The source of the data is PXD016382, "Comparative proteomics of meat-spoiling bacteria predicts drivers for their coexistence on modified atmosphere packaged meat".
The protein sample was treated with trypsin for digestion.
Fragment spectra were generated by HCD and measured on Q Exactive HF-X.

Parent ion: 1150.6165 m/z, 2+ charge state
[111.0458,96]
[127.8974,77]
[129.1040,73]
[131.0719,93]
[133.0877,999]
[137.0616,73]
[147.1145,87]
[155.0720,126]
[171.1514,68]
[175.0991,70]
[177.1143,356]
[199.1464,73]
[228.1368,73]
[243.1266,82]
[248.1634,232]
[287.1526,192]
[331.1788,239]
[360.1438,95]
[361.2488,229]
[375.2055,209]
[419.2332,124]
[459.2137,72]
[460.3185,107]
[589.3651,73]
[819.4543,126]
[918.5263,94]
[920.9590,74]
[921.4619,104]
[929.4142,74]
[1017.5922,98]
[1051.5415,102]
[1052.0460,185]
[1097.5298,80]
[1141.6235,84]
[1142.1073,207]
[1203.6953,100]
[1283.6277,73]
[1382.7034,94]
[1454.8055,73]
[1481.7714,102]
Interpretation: VVAGGEWFNHSVVVTEEVLTK
Conf.: very strong
Calculated monoisotopic mass: 2299.1848 Da
Precursor error: +14.6 ppm
Explained intensity: 48%
Cleavages seen: 11 of 20
Precursor neutral mass: 2299.218 Da
Fragment ions: 129.1040 (y(1)-H2O) | 147.1145 (y(1)) | 171.1514 (a(2)) | 199.1464 (b(2)) | 228.1368 (internal VAG) | 248.1634 (y(2)) | 360.1438 (internal TEE) | 361.2488 (y(3)) | 459.2137 (internal VTEE) | 460.3185 (y(4)) | 589.3651 (y(5)) | 819.4543 (y(7)) | 918.5263 (y(8)) | 920.9590 (b(17)++) | 921.4619 (b(17)++ 13C) | 1017.5922 (y(9)) | 1051.5415 (y(19)++) | 1052.0460 (y(19)++ 13C) | 1097.5298 (b(10)) | 1142.1073 (prec-NH3++) | 1203.6953 (y(11)) | 1283.6277 (b(12)) | 1382.7034 (b(13)) | 1454.8055 (y(13)) | 1481.7714 (b(14))